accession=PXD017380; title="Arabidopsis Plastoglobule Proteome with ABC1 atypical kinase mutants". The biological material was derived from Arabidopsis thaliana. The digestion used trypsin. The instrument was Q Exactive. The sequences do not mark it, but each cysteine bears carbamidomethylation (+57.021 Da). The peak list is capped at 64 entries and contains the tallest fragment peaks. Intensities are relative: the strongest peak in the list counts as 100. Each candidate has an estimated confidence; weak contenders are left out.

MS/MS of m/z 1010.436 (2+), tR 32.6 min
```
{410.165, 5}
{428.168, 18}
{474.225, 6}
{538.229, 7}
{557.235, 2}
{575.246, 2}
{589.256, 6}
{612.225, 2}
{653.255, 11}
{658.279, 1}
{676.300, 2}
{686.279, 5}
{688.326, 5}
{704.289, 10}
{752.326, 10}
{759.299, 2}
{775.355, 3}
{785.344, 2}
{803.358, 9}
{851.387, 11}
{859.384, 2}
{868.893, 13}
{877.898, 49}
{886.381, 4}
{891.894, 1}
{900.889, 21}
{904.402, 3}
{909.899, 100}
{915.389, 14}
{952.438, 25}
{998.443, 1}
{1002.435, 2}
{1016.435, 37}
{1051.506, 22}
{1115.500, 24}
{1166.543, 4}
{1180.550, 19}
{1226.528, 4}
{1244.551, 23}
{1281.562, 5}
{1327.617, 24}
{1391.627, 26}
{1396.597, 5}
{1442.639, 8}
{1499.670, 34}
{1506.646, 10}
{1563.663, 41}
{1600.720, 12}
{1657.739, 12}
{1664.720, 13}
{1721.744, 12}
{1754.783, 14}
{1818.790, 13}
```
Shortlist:
1) SNPGTGDFEVTYVDDTM(ox)R | 99%
Formula: C84H126N22O34S
Calculated mass: 2018.8528 Da
Share of listed intensity explained: 86%
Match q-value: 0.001
Termini: one end was not made by the enzyme
Interpreted peaks: y16^2+ at 909.90 | y16-CH4SO^2+ at 877.90 | y13 at 1563.66 | y8 at 1016.44 | y13-CH4SO at 1499.67 | y11 at 1391.63 | y8-CH4SO at 952.44 | y9 at 1115.50 | y11-CH4SO at 1327.62 | y10 at 1244.55 | y9-CH4SO at 1051.51 | y16-H2O^2+ at 900.89 | y10-CH4SO at 1180.55 | y16-CH4SO at 1754.78 | y7 at 915.39 | y14 at 1664.72 | y16 at 1818.79 | y15 at 1721.74 | y14-CH4SO at 1600.72 | y15-CH4SO at 1657.74 | y5 at 653.26 | y7-CH4SO at 851.39 | y6 at 752.33 | y12 at 1506.65 | y12-CH4SO at 1442.64 | y4 at 538.23 | y5-CH4SO at 589.26 | y6-CH4SO at 688.33 | y10-H2O at 1226.53 | int(PGTGDF) at 575.25 | b8-NH3 at 759.30 | b7-NH3 at 612.23